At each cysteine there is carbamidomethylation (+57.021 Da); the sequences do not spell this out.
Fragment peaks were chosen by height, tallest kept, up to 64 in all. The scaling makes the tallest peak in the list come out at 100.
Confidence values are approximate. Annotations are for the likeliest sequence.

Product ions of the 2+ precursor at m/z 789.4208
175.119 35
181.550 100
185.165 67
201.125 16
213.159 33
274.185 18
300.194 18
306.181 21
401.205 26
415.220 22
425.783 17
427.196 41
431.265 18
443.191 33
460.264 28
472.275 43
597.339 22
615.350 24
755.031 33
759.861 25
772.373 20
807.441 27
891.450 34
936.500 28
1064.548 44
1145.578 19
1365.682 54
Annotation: 175.119 (y(1)), 274.185 (y(2)), 460.264 (y(3)), 807.441 (y(6)), 936.500 (y(7)), 1064.548 (y(8)), 1365.682 (y(11)), 213.159 (b(2)), 300.194 (b(3)), 415.220 (b(4)), 185.165 (a(2)), 401.205 (int(VSDV))
Top candidate: IVSDVQESFIWVR
Probability correct: 0.99
Could also be: nothing close
Modifications: none | Formula: C73H112N18O21 | Calculated mass: 1576.8249 Da | Error: +1.3 ppm | Intensity explained: 46% | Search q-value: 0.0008 | Source protein: Splicing factor 3B subunit 3 (Sf3b3, Q921M3) | Protein positions: 1001-1013 | Specificity: one end was not made by the enzyme | Residues whose order the peaks leave open: I1-V2, S8-I10

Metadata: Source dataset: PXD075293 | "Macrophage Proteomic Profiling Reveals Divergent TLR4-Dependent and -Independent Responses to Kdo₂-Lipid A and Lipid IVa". The sample was obtained from Mus musculus. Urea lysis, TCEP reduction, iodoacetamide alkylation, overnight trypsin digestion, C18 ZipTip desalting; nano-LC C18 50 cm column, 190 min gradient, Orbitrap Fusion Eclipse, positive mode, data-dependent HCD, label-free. Recorded for this sample: strain: immortalized bone-marrow-derived macrophages (iBMDM); material: cells; genotype: wild type; treatment: Pam3CSK4 priming then transfected Kdo2-lipid A (double stimulation); time: 6 h priming then 24 h transfection. enzyme=trypsin. Ion dissociation was performed by HCD.